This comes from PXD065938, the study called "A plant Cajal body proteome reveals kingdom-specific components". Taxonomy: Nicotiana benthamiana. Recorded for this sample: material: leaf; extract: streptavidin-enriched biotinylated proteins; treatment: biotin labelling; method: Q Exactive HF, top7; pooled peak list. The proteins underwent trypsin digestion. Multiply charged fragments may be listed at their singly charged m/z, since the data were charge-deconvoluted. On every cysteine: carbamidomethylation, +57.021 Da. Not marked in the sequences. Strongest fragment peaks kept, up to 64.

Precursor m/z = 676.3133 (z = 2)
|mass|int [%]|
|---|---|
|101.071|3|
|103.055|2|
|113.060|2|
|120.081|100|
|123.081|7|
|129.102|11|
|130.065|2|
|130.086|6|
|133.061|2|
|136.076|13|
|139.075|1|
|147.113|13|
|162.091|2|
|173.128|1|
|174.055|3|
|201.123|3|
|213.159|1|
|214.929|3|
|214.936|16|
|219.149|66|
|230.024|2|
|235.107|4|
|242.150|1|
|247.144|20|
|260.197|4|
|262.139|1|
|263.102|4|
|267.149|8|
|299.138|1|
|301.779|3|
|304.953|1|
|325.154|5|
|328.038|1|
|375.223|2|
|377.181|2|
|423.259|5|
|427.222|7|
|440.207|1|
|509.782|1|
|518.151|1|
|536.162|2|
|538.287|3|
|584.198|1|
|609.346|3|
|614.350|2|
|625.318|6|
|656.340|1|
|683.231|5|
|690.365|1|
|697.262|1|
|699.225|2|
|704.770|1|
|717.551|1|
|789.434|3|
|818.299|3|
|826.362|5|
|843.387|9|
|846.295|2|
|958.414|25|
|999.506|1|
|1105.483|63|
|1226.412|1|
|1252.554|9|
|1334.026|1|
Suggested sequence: VFFDW[Dioxidation]SDYLK [fairly high, 90%]
Mods: dioxidation on W5
Elemental formula: C66H86N12O19
Mass error: -0.9 ppm
Bonds covered: 9 of 9
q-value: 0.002
Precursor neutral mass: 1350.612 Da
Residues the ladder does not order: none
Labelled peaks: 147.113 = y1 +K | 260.197 = y2 +L | 423.259 = y3 +Y | 538.287 = y4 +D | 625.318 = y5 +S | 843.387 = y6 +W[Dioxidation] | 958.414 = y7 +D | 1105.483 = y8 +F | 1252.554 = y9 +F | 247.144 = b2 +VF | 129.102 = y1-H2O | 130.086 = y1-NH3 | 826.362 = y6-NH3 | 219.149 = a2 | 235.107 = int. FD-CO | 263.102 = int. FD | 536.162 = int. DW[Dioxidation]SD | 584.198 = int. W[Dioxidation]SDY | 120.081 = immonium F | 136.076 = immonium Y